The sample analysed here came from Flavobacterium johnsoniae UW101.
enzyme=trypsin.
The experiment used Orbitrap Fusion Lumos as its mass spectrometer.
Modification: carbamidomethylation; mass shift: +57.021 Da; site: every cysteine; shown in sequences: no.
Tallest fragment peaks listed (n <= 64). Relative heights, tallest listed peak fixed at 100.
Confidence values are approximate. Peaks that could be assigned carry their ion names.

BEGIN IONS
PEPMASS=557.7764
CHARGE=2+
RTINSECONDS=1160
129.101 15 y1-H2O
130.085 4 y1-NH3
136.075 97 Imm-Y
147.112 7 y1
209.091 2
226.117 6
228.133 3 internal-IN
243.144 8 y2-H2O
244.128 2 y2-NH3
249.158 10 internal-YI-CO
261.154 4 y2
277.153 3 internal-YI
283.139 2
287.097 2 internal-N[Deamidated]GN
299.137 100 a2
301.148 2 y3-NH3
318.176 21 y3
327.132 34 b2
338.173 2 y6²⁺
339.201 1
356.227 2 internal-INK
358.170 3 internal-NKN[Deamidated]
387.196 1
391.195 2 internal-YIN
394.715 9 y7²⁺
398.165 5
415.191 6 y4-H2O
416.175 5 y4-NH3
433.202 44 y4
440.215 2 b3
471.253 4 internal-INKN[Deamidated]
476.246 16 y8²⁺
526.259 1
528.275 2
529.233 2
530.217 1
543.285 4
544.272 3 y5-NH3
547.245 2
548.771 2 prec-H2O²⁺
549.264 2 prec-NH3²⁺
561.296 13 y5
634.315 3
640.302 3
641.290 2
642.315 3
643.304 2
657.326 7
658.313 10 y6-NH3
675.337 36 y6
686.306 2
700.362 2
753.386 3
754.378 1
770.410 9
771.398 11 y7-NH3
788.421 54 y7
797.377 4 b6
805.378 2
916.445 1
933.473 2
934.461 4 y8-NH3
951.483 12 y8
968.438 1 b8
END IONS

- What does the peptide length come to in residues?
  The peptide is 9 residues long.

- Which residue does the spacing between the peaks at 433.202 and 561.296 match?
  Taking the difference yields 128.094, in agreement with lysine (K), residue mass 128.095.

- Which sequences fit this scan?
  1. YYINKN[Deamidated]GNK [99%]

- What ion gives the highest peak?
  m/z 299.137 corresponds to a2, i.e. the first 2 residues (YY), charge 1+, minus CO.

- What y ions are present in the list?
  y1, y2, y3, y4, y5, y6, y7 and y8.

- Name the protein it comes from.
  Colicin import membrane protein (Fjoh_0540, A5FMK2), residues 164 to 172.